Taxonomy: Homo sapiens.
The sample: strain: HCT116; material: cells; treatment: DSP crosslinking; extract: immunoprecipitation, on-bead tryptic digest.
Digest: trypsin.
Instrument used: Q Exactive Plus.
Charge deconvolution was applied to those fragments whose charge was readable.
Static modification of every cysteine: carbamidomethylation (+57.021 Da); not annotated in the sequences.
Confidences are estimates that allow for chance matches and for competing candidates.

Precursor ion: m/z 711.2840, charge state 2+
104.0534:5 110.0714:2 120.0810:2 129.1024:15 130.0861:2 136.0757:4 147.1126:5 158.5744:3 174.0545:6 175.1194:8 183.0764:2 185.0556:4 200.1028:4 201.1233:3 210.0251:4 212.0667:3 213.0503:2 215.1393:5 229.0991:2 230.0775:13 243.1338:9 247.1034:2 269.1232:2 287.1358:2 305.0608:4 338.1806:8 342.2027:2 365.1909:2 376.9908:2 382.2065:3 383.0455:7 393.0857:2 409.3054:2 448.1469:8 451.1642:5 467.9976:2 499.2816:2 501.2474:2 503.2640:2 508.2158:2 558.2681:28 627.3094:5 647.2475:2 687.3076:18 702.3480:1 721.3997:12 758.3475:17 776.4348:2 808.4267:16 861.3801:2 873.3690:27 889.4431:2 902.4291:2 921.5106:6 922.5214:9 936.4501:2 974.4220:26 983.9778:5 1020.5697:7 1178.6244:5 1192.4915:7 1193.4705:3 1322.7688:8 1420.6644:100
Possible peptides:
1) DNW[+31.9898]TDAEGYYR | fairly high
PTMs: dioxidation on W3; Monoisotopic mass: 1420.5531 Da; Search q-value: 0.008; From protein: Serine/threonine-protein kinase PRP4 homolog (PRP4K, Q13523); Location: 666-676; Organism: Homo sapiens; Measured neutral mass: 1420.553 Da; Residues whose order the peaks leave open: D1-N2
Peak identities:
- 136.0757: imm Y
- 175.1194: y1+
- 212.0667: b2-H2O+
- 213.0503: b2-NH3+
- 230.0775: b2+
- 338.1806: y2+
- 448.1469: b3+
- 501.2474: y3+
- 558.2681: y4+
- 687.3076: y5+
- 758.3475: y6+
- 873.3690: y7+
- 974.4220: y8+
- 1192.4915: y9+